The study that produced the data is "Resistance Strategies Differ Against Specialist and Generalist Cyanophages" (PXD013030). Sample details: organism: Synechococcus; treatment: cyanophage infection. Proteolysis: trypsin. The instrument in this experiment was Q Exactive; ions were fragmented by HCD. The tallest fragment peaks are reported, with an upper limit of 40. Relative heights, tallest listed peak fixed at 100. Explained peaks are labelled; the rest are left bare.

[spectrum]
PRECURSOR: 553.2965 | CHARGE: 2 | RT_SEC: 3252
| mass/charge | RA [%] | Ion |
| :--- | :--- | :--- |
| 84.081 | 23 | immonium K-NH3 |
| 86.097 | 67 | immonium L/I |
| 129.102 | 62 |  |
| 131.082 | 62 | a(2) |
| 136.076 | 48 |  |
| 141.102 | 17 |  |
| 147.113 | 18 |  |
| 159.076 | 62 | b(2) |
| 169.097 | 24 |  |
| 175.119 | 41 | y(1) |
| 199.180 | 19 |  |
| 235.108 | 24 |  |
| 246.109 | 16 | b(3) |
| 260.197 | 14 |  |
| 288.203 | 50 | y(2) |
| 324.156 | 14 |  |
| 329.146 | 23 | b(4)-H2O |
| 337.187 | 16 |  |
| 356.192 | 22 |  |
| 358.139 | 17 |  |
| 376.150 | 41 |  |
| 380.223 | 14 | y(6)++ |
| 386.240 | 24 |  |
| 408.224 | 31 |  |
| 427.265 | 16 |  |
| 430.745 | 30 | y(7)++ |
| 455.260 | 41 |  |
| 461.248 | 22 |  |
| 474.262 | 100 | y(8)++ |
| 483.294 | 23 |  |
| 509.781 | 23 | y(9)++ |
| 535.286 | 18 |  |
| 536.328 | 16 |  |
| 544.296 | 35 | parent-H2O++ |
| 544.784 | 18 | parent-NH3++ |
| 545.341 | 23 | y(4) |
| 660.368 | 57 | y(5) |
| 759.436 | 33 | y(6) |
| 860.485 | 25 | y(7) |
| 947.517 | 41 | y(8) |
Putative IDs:
1) SASTVDKELR	confident
PTMs: none; Precursor error: +0.9 ppm; Bond coverage: 8 of 9; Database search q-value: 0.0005; Order taken from the database: K7-E8